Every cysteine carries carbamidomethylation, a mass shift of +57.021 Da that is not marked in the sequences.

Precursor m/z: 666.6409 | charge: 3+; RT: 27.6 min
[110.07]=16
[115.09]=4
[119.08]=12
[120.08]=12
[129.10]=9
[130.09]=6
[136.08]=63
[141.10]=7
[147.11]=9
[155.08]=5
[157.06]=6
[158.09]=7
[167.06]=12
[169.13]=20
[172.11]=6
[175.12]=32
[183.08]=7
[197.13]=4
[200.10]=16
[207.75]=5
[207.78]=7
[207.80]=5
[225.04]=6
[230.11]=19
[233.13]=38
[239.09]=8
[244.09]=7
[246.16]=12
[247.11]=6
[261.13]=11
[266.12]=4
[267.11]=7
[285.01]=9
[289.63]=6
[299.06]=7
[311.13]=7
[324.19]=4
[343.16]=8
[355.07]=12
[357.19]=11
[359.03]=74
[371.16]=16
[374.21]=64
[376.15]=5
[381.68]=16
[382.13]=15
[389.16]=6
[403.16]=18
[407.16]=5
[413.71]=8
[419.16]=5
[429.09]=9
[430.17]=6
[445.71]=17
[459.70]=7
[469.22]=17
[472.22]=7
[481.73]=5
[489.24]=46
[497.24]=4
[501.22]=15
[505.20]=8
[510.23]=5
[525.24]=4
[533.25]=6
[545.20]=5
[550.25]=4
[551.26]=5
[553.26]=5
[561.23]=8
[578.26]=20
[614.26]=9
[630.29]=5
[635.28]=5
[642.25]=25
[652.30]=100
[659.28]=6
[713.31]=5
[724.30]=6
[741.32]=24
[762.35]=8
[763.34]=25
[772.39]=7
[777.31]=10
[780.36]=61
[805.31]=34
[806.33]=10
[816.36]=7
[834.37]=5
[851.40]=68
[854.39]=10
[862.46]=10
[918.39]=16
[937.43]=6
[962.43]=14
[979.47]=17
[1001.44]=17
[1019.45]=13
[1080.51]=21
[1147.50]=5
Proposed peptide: M(+15.99)LDEHYITQAQYDQAR (very high)
Modified residues: oxidation on M1
Molecular formula: C85H128N24O30S
Matched intensity: 64%
Backbone bonds with an ion: 14 of 15
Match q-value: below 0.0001
Precursor neutral mass: 1996.901 Da
Annotation: H immonium 110.07 | Y immonium 136.08 | y1-NH3 158.09 | internal QA-CO 172.11 | y1 175.12 | b2-CH4SO 197.13 | internal QA 200.10 | internal TQ 230.11 | a2 233.13 | internal DQ 244.09 | y2 246.16 | b2 261.13 | internal EH 267.11 | y3-NH3 357.19 | y3 374.21 | b3 376.15 | y6-H2O(2+) 381.68 | internal DEH 382.13 | b6(2+) 403.16 | internal QYD 407.16 | internal EHY 430.17 | b7(2+) 459.70 | y4-NH3 472.22 | y4 489.24 | b8-H2O(2+) 501.22 | b4 505.20 | b8(2+) 510.23 | internal DEHY 545.20 | a5 614.26 | y5-NH3 635.28 | b5 642.25 | y5 652.30 | b6-CH4SO 741.32 | y6-H2O 762.35 | y6-NH3 763.34 | y6 780.36 | b6 805.31 | y7-NH3 834.37 | y7 851.40 | b7 918.39 | y8-NH3 962.43 | b8-H2O 1001.44 | b8 1019.45 | y9 1080.51 | b9 1147.50

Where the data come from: Cleaved with trypsin. Measured on Q Exactive (HCD).